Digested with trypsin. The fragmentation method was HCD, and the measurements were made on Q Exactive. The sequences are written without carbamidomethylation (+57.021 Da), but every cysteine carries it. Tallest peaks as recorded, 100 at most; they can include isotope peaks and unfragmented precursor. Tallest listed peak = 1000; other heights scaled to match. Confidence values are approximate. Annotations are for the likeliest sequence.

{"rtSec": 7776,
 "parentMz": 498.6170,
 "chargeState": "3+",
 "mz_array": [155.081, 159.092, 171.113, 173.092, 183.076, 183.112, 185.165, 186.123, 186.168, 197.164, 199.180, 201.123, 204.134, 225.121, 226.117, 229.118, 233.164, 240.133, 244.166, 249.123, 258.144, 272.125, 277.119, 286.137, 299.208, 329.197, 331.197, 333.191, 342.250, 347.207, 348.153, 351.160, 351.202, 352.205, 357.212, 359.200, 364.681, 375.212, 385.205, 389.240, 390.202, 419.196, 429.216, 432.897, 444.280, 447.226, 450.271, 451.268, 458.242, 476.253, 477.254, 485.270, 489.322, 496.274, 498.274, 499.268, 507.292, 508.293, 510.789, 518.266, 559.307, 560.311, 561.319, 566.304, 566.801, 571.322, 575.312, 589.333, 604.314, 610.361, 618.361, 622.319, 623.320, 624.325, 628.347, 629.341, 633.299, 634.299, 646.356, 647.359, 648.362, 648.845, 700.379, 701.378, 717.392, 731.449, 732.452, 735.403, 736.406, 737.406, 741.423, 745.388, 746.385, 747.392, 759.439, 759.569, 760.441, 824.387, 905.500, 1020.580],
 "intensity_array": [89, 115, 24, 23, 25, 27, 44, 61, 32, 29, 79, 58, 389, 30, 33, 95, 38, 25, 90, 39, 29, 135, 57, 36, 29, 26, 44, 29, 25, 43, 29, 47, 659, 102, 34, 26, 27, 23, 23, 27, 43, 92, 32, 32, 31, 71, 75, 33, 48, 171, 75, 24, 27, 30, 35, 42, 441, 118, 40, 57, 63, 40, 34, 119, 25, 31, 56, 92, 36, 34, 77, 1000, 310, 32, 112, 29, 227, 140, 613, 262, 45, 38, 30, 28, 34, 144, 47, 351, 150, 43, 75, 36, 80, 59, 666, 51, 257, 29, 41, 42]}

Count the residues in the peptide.
Length: 14 residues.

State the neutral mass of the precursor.
1492.829 Da, where the mass equals 3 times (m/z − 1.00728).

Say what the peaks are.
204.134 = y2, 351.202 = y3, 450.271 = y4, 507.292 = y5, 622.319 = y6, 735.403 = y7, 905.500 = y9, 347.207 = b3, 476.253 = b4, 589.333 = b5, 646.356 = b6, 759.439 = b7, 186.123 = y2-H2O, 333.191 = y3-H2O, 604.314 = y6-H2O, 717.392 = y7-H2O, 359.200 = y7-H2O^2, 183.112 = b2-NH3, 329.197 = b3-H2O, 458.242 = b4-H2O, 571.322 = b5-H2O, 628.347 = b6-H2O, 741.423 = b7-H2O, 485.270 = b9-H2O^2, 618.361 = a6, 731.449 = a7, 171.113 = int(IG), 201.123 = int(ID-CO), 229.118 = int(ID), 249.123 = int(FE-CO), 272.125 = int(DGV), 277.119 = int(FE), 286.137 = int(IDG), 348.153 = int(AFE), 385.205 = int(IDGV), 390.202 = int(FEI), 447.226 = int(FEIG), 352.205 = y3 M+1, 477.254 = b4 M+1, 508.293 = y5 M+1, 623.320 = y6 M+1, 624.325 = y6 M+2, 647.359 = b6 M+1, 648.362 = b6 M+2, 732.452 = a7 M+1, 736.406 = y7 M+1, 737.406 = y7 M+2, 760.441 = b7 M+1

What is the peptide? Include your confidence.
KAFEIGLIDGVFGK
Confidence: confident
Competing matches: nothing close
Apparently also in the isolation window: RDFVDLWDLSPK, 3+, precursor 497.59. Ions: 244.166 = y2, 331.197 = y3, 444.280 = y4, 559.307 = y5, 633.299 = b5, 745.388 = y6, 746.385 = b6